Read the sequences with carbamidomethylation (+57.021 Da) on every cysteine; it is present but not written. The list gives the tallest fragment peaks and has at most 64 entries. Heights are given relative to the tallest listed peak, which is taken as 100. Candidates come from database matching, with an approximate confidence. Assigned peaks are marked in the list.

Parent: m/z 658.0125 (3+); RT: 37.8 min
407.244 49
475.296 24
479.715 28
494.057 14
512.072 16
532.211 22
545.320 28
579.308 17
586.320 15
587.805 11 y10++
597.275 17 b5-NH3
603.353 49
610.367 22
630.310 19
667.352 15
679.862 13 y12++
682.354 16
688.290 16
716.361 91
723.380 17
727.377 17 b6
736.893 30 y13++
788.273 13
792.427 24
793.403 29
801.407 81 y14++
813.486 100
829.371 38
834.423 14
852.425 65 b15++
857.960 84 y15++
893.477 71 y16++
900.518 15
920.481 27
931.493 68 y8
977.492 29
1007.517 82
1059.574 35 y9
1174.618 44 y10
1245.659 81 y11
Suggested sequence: WAIENLADKGDTIYIIH
Match confidence: 99%
PTMs: none
Elemental formula: C91H138N22O27
Calculated monoisotopic mass: 1971.0102 Da
Cleavages seen: 10 of 16
Precursor neutral mass: 1971.016 Da
Termini: one end was not made by the enzyme
Order not shown by the fragments: G10-I15, I16-H17

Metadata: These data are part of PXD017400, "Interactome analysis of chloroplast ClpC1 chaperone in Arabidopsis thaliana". The analysed material came from Arabidopsis thaliana. Sample conditions: material: rosette leaf, StrepTactin affinity eluate. The digest was prepared with trypsin. The experiment used Q Exactive as its mass spectrometer.